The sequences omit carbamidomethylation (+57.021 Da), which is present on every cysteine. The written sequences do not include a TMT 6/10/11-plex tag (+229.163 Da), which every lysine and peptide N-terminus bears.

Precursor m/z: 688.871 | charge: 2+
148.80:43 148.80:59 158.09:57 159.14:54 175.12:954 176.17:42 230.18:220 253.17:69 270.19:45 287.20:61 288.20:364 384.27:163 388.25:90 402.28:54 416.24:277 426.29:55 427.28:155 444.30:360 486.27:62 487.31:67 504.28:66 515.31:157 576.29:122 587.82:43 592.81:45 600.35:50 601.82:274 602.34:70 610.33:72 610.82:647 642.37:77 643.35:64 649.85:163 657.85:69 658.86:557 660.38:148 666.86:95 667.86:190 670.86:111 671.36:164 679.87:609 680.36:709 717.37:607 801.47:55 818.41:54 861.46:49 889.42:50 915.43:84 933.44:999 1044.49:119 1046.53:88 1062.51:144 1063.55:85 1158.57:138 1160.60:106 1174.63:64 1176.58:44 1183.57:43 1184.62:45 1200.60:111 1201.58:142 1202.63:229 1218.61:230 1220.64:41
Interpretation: GEVSDTDIRR
Probability: 0.99
PTMs: only the fixed ones | Formula: C53[13C]4H98N17[15N]O21 | Explained intensity: 58% | Protein: Uronate isomerase (uxaC, Q8XAI7) | Residues: 205-214 | Cleavage: one end was not made by the enzyme
Fragment ions:
148.80 43 unknown
148.80 59 unknown
158.09 57 y1-NH3
159.14 54 unknown
175.12 954 y1
176.17 42 unknown
230.18 220 unknown
253.17 69 unknown
270.19 45 internal-IR
287.20 61 b1
288.20 364 unknown
384.27 163 unknown
388.25 90 a2
402.28 54 unknown
416.24 277 b2
426.29 55 y3-H2O
427.28 155 y3-NH3
444.30 360 y3
486.27 62 internal-TDIR
487.31 67 a3
504.28 66 unknown
515.31 157 b3
576.29 122 unknown
587.82 43 unknown
592.81 45 b9-H2O++
600.35 50 unknown
601.82 274 b9++
602.34 70 b4
610.33 72 unknown
610.82 647 unknown
642.37 77 y5-H2O
643.35 64 y5-NH3
649.85 163 unknown
657.85 69 unknown
658.86 557 unknown
660.38 148 y5
666.86 95 unknown
667.86 190 unknown
670.86 111 unknown
671.36 164 unknown
679.87 609 prec-H2O++
680.36 709 prec-NH3++
717.37 607 b5
801.47 55 unknown
818.41 54 b6
861.46 49 unknown
889.42 50 unknown
915.43 84 b7-H2O
933.44 999 b7
1044.49 119 unknown
1046.53 88 b8
1062.51 144 unknown
1063.55 85 unknown
1158.57 138 unknown
1160.60 106 unknown
1174.63 64 a9
1176.58 44 unknown
1183.57 43 unknown
1184.62 45 b9-H2O
1200.60 111 unknown
1201.58 142 unknown
1202.63 229 b9
1218.61 230 unknown
1220.64 41 unknown

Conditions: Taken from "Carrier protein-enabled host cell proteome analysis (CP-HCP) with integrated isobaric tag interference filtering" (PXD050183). The sample material stems from Escherichia coli. Conditions of this sample: strain: DH5-alpha; material: cell lysate digest; medium: LB broth. The peptides result from digestion with trypsin. Data were collected with HCD fragmentation on Orbitrap Fusion.